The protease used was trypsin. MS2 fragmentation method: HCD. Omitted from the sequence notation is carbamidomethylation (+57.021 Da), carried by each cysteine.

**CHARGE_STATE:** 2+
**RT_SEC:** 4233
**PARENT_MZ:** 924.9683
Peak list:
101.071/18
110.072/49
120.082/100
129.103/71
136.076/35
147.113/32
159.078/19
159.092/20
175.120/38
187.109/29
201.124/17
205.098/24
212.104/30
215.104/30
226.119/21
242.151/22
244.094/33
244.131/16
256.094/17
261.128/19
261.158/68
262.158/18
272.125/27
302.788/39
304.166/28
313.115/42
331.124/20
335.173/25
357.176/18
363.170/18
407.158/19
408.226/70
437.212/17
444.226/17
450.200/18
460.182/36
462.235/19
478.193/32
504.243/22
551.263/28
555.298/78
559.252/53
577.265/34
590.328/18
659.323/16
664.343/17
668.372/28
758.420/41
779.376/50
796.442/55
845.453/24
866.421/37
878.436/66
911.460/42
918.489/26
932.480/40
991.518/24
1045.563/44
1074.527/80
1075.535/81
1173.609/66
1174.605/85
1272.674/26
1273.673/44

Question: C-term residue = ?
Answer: Residue: lysine (K).

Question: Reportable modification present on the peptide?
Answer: None to report.

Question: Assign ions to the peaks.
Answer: 120.082 -> F immonium, 1174.605 -> y10 iso1, 1075.535 -> y9 iso1, 1074.527 -> y9, 555.298 -> y4, 129.103 -> y1-H2O, 408.226 -> y3, 261.158 -> y2, 1173.609 -> y10, 796.442 -> y7, 559.252 -> b6-H2O, 911.460 -> y8, 866.421 -> y16-H2O^2, 136.076 -> Y immonium, 577.265 -> b6, 244.094 -> internal DGA, 147.113 -> y1, 215.104 -> b2, 187.109 -> a2, 304.166 -> internal GFV, 668.372 -> y5, 272.125 -> b3, 1272.674 -> y11, 242.151 -> internal GAL, 331.124 -> internal DGTG, 407.158 -> internal YDGA, 363.170 -> internal GTGF, 357.176 -> internal DGAL, 244.131 -> a3

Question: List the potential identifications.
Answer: VDGTGFVVYDGALFFNK
Chance of being right: 0.99

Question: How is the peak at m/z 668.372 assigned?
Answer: The ion observed at m/z 668.372 is y5. It represents the last 5 residues (LFFNK), charge 1+.

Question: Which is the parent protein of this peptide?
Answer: Adhesion G protein-coupled receptor L3 (Adgrl3, Q80TS3, Mus musculus), residues 274 to 290; number of other genes with the same peptide: 2.